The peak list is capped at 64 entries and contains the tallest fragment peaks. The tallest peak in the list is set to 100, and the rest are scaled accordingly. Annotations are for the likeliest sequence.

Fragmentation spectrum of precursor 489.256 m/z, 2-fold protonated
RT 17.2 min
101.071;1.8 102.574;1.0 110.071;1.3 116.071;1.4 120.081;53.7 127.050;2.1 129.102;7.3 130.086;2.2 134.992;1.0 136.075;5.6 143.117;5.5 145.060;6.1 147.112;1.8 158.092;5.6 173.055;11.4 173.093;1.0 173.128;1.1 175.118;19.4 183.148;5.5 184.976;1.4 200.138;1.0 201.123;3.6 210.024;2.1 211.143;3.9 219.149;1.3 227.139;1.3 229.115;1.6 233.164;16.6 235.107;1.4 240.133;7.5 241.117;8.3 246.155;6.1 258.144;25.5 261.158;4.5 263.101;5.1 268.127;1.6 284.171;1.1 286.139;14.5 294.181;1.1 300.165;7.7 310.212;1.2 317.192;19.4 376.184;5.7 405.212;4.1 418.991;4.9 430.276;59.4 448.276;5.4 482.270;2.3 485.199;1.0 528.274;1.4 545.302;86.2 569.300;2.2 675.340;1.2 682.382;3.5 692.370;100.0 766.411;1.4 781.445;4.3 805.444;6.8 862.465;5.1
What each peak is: 120.081 (immonium F) | 145.060 (a2) | 158.092 (y1-NH3) | 173.055 (b2) | 175.118 (y1) | 201.123 (internal DI-CO) | 229.115 (internal DI) | 233.164 (internal LF-CO) | 235.107 (internal FD-CO) | 246.155 (y2) | 258.144 (a3) | 261.158 (internal LF) | 263.101 (internal FD) | 268.127 (b3-H2O) | 286.139 (b3) | 300.165 (y3-NH3) | 317.192 (y3) | 376.184 (internal LFD) | 430.276 (y4) | 528.274 (y5-NH3) | 545.302 (y5) | 675.340 (y6-NH3) | 692.370 (y6)
Likeliest peptide: DGLFDIAAR
Assignment confidence: very high
Calculated mass: 976.4978 Da; Protein match: 4-aminobutyrate aminotransferase (gabT, Q55FI1); Residues: 410-418; Protein's organism: Dictyostelium discoideum; Precursor neutral mass: 976.497 Da; Residues whose order the peaks leave open: D1-G2

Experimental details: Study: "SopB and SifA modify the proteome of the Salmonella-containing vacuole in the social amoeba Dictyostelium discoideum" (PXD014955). The study's record names Dictyostelium discoideum and Salmonella enterica subsp. enterica serovar Typhimurium str. 14028S. Protease: trypsin. MS/MS on Q Exactive, fragmentation by HCD.